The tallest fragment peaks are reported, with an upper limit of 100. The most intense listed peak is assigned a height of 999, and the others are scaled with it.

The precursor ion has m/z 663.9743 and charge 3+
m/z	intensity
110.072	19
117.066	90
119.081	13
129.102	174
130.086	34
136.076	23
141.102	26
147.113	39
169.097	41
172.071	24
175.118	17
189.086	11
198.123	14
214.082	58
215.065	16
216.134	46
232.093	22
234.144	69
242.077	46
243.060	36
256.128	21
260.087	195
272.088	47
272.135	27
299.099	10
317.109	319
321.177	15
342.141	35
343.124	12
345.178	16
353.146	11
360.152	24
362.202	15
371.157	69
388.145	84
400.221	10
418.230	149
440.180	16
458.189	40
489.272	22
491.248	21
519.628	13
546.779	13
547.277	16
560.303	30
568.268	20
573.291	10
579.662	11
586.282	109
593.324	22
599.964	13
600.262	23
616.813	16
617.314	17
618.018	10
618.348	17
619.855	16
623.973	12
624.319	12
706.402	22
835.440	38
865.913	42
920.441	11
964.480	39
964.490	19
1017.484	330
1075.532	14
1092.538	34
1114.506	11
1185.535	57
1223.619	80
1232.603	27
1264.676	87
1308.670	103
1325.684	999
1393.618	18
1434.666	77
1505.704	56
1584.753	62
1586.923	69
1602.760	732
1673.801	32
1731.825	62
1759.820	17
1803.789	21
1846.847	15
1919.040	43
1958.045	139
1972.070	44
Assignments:
147.113	y1
234.144	y2
321.177	y3
418.230	y4
489.272	y5
560.303	y6
345.178	y7²⁺
920.441	y10
1017.484	y11
573.291	y12²⁺
1232.603	y13
616.813	y13²⁺
1434.666	y15
1505.704	y16
1602.760	y17
1673.801	y18
865.913	y19²⁺
260.087	b2
317.109	b3
388.145	b4
129.102	y1-H2O
130.086	y1-NH3
216.134	y2-H2O
400.221	y4-H2O
1584.753	y17-H2O
242.077	b2-H2O
299.099	b3-H2O
117.066	a1
232.093	a2
360.152	a4
141.102	internal AP-CO
169.097	internal AP
256.128	internal PAS
371.157	internal PASD
458.189	internal PASDS
586.282	internal PASDSK
617.314	y13²⁺ iso1
Candidate peptides:
1. [Carbamidomethyl]-SDGAPASDSKPGSSEAAPSSK, 0.70

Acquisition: The specimen is from Homo sapiens. Sample details: strain: LN308 glioblastoma cell line; material: conditioned medium (secretome); medium: serum-free DMEM; extract: ethanol-precipitated proteins, tryptic digest. The proteins underwent trypsin digestion. Instrument | Q Exactive.